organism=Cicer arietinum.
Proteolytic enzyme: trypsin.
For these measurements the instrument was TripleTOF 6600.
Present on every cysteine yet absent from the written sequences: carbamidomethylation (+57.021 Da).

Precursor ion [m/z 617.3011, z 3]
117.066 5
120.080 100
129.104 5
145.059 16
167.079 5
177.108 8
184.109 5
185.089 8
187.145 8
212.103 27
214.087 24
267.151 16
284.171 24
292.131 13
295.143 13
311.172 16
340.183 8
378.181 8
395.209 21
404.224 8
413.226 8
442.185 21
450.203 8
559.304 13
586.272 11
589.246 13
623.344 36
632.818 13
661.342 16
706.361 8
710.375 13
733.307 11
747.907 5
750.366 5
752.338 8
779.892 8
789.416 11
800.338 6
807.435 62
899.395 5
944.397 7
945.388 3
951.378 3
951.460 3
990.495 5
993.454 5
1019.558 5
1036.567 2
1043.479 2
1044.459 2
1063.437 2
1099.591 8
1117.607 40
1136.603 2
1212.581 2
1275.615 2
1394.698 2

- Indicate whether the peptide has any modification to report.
  Yes, the peptide is modified: oxidation on M6.

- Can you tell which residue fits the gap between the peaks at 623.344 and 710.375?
  The residue mass of serine (S) is 87.032, which matches the gap of 87.031.

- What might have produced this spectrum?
  SGFFFM[+15.9949]PNVPSPIEHK
Est. probability: 99%
Other possibilities: nothing close

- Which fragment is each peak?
  y2 284.171 | y5 623.344 | y6 710.375 | y7 807.435 | y7(2+) 404.224 | y10 1117.607 | y10(2+) 559.304 | y11(2+) 632.818 | y12(2+) 706.361 | y13(2+) 779.892 | b2 145.059 | b3 292.131 | b5 586.272 | b6 733.307 | b8 944.397 | b9 1043.479 | y1-H2O 129.104 | y3-H2O 395.209 | y7-H2O 789.416 | y10-H2O 1099.591 | y12-NH3 1394.698 | a2 117.066 | internal PN-CO 184.109 | internal PN 212.103 | internal FF-CO 267.151 | internal FF 295.143 | internal PNV 311.172 | internal FFFM[+15.9949] 589.246 | Imm-F 120.080

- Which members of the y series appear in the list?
  y2, y5, y6, y7, y10, y11, y12 and y13.

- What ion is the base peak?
  m/z 120.080 = Imm-F; the immonium ion of phenylalanine.

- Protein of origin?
  Oil body-associated protein 1A (LOC101500351, A0A1S2YB75), residues 116 to 131.

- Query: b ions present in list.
  b2, b3, b5, b6, b8 and b9.